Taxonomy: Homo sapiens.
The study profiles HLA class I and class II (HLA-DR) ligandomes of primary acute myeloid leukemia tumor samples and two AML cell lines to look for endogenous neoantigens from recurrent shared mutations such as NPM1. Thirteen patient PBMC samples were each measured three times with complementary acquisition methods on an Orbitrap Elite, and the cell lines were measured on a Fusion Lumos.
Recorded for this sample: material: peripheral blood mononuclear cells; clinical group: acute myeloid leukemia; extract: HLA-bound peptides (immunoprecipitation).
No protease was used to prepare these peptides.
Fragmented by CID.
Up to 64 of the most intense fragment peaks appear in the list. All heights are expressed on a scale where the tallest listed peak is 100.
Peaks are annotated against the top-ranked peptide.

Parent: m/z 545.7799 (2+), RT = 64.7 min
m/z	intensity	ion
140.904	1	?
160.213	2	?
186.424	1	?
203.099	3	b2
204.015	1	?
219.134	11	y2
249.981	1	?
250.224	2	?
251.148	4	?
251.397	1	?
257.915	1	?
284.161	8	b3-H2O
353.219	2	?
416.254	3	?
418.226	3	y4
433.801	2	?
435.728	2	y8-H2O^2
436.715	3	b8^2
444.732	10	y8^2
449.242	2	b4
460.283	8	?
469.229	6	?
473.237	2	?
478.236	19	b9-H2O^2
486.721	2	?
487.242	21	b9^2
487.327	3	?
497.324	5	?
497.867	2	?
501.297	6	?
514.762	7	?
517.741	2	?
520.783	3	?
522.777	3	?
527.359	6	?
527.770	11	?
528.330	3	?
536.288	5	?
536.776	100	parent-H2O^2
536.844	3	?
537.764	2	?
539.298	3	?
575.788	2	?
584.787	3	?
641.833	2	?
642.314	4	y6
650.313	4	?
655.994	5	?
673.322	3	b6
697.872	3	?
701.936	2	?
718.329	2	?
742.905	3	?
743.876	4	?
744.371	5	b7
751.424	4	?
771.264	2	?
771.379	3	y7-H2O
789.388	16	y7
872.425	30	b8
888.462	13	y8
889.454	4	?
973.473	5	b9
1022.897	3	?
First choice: TTVFSHAQTV (confidence 0.99)
Modifications: none; Theoretical neutral mass: 1089.5455 Da; Mass error: -0.2 ppm; Share of listed intensity explained: 65%; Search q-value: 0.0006; Measured neutral mass: 1089.545 Da; Order not fixed by the main ion series: S5-H6